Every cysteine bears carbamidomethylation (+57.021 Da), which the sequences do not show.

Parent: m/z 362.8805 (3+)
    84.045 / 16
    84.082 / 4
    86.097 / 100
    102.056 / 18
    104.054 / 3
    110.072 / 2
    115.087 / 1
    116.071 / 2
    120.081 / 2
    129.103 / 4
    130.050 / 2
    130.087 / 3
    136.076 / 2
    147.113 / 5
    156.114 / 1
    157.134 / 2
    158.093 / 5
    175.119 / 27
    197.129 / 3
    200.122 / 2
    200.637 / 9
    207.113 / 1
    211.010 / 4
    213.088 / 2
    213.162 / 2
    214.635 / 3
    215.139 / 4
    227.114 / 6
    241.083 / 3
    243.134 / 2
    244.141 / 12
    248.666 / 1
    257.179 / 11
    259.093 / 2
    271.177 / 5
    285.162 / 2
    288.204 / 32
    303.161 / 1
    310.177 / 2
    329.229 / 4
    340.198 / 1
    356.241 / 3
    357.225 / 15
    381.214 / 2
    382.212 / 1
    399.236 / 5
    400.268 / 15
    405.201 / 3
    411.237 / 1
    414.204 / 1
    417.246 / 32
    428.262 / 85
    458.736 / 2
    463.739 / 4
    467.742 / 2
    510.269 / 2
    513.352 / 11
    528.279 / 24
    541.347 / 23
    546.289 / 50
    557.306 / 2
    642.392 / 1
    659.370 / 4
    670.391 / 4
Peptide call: SRIAIEEIR (0.99)
Modifications: none | Elemental formula: C46H83N15O15 | Theoretical neutral mass: 1085.6193 Da | Share of listed intensity explained: 85% | Bond coverage: 7 of 8 | From protein: Acyl-CoA dehydrogenase family member 11 (Acad11, Q80XL6) | Taxon: Mus musculus
Ions assigned: 175.119 -> y1 | 288.204 -> y2 | 417.246 -> y3 | 546.289 -> y4 | 659.370 -> y5 | 244.141 -> b2 | 357.225 -> b3 | 428.262 -> b4 | 214.635 -> b4 2+ | 541.347 -> b5 | 271.177 -> b5 2+ | 670.391 -> b6 | 158.093 -> y1-NH3 | 399.236 -> y3-H2O | 200.122 -> y3-H2O 2+ | 528.279 -> y4-H2O | 227.114 -> b2-NH3 | 340.198 -> b3-NH3 | 411.237 -> b4-NH3 | 329.229 -> a3 | 400.268 -> a4 | 513.352 -> a5 | 642.392 -> a6 | 215.139 -> IE-CO internal | 241.083 -> EE-H2O internal | 243.134 -> IE internal | 259.093 -> EE internal | 84.045 -> immonium E-H2O | 86.097 -> immonium L/I | 102.056 -> immonium E

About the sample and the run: The origin of the sample is Mus musculus. Sample conditions: material: primary hepatocytes; genotype: liver-specific Cluh knockout. The digest was prepared with trypsin. Instrument used: Q Exactive. Fragmentation used: HCD.